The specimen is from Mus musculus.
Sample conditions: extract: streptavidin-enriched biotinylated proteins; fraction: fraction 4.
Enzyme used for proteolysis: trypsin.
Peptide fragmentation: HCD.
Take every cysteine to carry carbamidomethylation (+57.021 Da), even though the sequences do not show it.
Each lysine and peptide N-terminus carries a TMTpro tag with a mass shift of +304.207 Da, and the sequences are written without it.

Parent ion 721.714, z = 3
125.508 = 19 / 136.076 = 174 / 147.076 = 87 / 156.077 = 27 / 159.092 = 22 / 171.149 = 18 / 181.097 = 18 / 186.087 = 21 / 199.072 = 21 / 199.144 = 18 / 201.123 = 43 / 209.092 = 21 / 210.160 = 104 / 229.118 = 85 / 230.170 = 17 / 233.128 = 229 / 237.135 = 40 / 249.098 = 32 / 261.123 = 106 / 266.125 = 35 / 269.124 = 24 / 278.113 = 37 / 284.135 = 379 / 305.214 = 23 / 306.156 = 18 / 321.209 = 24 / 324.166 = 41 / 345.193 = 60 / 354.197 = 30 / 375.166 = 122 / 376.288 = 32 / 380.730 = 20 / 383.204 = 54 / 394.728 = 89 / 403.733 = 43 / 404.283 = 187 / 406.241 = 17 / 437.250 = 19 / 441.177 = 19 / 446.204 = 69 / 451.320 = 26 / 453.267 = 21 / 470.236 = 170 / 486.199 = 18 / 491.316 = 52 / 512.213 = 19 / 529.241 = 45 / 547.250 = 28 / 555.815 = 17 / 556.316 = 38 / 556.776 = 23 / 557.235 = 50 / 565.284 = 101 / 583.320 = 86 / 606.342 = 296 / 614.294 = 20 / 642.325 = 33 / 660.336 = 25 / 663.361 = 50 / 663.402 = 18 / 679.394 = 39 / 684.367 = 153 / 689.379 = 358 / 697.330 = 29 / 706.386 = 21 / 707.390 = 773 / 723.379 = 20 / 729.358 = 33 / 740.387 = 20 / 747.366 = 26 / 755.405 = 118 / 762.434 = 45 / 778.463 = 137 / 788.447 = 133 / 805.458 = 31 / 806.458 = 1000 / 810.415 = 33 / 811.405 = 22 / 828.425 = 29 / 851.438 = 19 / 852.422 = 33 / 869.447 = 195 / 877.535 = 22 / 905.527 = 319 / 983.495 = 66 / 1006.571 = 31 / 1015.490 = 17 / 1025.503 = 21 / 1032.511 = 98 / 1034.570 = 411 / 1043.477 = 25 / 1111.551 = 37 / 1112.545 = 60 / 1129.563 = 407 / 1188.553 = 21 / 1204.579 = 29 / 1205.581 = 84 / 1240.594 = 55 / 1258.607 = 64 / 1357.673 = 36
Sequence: VSDTVVEPYNATLSVHQ
How sure: 99%
Modifications: only the fixed ones; Chemical formula: C89[13C]7H152N22[15N]2O32; Calculated monoisotopic mass: 2162.1180 Da; Explained intensity: 82%; Bond coverage: 16 of 16; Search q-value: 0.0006; Observed mass: 2162.120 Da; Residues the ladder does not order: none
Marked peaks: 136.076 (imm. Y) | 147.076 (y1) | 171.149 (internal-VV-CO) | 186.087 (internal-NA) | 199.144 (internal-VV) | 201.123 (internal-TV) | 229.118 (internal-VE) | 233.128 (internal-PY-CO) | 237.135 (internal-VH) | 261.123 (internal-PY) | 266.125 (y2-H2O) | 278.113 (internal-YN) | 284.135 (y2) | 305.214 (intact tag) | 306.156 (internal-SVH-H2O) | 324.166 (internal-SVH) | 375.166 (internal-PYN) | 376.288 (a1) | 383.204 (y3) | 404.283 (b1) | 437.250 (internal-LSVH) | 446.204 (internal-PYNA) | 470.236 (y4) | 491.316 (b2) | 547.250 (internal-PYNAT) | 556.776 (y10-NH3(2+)) | 565.284 (y10(2+)) | 583.320 (y5) | 606.342 (b3) | 660.336 (internal-PYNATL) | 679.394 (a4) | 684.367 (y6) | 689.379 (b4-H2O) | 707.390 (b4) | 755.405 (y7) | 778.463 (a5) | 788.447 (b5-H2O) | 806.458 (b5) | 851.438 (y8-H2O) | 852.422 (y8-NH3) | 869.447 (y8) | 877.535 (a6) | 905.527 (b6) | 1006.571 (a7) | 1015.490 (y9-NH3) | 1032.511 (y9) | 1034.570 (b7) | 1111.551 (y10-H2O) | 1112.545 (y10-NH3) | 1129.563 (y10) | 1240.594 (y11-H2O) | 1258.607 (y11) | 1357.673 (y12)